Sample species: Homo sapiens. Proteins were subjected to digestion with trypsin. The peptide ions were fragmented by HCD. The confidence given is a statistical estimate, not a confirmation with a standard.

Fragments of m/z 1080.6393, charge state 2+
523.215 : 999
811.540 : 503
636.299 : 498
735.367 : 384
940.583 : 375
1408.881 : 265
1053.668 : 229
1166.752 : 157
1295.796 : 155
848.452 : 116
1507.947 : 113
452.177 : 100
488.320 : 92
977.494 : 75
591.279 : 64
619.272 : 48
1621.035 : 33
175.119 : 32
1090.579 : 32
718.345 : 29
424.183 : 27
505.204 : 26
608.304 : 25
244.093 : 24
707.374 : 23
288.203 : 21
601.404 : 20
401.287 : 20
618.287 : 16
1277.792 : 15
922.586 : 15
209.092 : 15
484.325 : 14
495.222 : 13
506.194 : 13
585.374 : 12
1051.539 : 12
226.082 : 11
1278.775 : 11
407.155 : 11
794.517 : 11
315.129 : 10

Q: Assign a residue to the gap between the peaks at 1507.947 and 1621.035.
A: gap=113.088; residue=leucine or isoleucine (L/I); residue mass=113.084

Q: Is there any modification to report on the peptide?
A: No, there is none to report.

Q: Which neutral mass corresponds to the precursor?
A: 2159.264 Da; that is (m/z − 1.00728) times 2.

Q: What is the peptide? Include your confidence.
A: QPENALVLELLEPLLSIIR
Match probability: 0.99

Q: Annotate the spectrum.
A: 175.12 is y1; 209.09 is b2-NH3; 226.08 is EN-H2O internal; 244.09 is EN internal; 288.20 is y2; 315.13 is ENA internal; 401.29 is y3; 452.18 is b4-NH3; 488.32 is y4; 523.22 is b5-NH3; 601.40 is y5; 636.30 is b6-NH3; 735.37 is b7-NH3; 794.52 is y7-NH3; 811.54 is y7; 848.45 is b8-NH3; 940.58 is y8; 977.49 is b9-NH3; 1053.67 is y9; 1090.58 is b10-NH3; 1166.75 is y10; 1277.79 is y11-H2O; 1278.78 is y11-NH3; 1295.80 is y11; 1408.88 is y12; 1507.95 is y13; 1621.04 is y14

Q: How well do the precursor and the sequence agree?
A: Theoretical m/z = 1080.6356, thus error = +3.5 ppm.

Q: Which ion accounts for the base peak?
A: The m/z 523.215 peak is b5-NH3, meaning the first 5 residues (QPENA), charge 1+ after loss of ammonia.

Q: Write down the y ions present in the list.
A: y1, y2, y3, y4, y5, y7, y8, y9, y10, y11, y12, y13 and y14.

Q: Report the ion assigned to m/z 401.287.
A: The annotation at m/z 401.287 is y3, which stands for the last 3 residues (IIR), charge 1+.